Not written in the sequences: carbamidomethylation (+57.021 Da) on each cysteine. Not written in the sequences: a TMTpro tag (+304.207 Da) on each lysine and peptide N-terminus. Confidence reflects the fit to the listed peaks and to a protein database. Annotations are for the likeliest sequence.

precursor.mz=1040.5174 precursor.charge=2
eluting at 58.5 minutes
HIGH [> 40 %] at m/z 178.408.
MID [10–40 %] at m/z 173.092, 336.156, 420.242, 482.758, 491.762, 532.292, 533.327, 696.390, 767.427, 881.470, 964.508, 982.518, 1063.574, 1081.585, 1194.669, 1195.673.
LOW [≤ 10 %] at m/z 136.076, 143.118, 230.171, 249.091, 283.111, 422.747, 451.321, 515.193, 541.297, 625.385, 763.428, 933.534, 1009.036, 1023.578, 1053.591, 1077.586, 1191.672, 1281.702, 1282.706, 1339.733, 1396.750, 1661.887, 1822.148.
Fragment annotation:
m/z 173.092: y2
m/z 336.156: y3
m/z 420.242: b1
m/z 533.327: b2
m/z 696.390: b3
m/z 767.427: b4
m/z 881.470: b5
m/z 982.518: b6
m/z 1081.585: b7
m/z 1194.669: b8
m/z 1281.702: b9
m/z 964.508: b6-H2O
m/z 1063.574: b7-H2O
m/z 1053.591: a7
m/z 249.091: internal TM(+15.99)
m/z 136.076: Imm-Y
m/z 1195.673: b8 isotope
m/z 1282.706: b9 isotope
Best match: DLYANTVLSGGTTM(+15.99)YPG
Confidence in the match: secure
Mass error: +2.3 ppm
Backbone bonds with an ion: 11 of 16
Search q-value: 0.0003
Observed mass: 2079.020 Da
Cleavage: one end was not made by the enzyme

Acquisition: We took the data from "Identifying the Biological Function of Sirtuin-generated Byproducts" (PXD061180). Origin (species): Homo sapiens. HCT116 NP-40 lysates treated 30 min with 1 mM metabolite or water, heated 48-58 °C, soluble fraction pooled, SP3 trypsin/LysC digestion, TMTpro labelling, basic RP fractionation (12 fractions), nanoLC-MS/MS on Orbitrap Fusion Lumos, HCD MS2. The sample: strain: HCT116; material: cell lysate; extract: soluble fraction after 48-58 °C heat gradient; multiplexed treatments: water control, O-acetyl-ADP-ribose, ADP-ribose, nicotinamide, NAD, AMP (1 mM each). Digestion protease: trypsin. The spectra come from Orbitrap Fusion Lumos, and fragmentation was by HCD.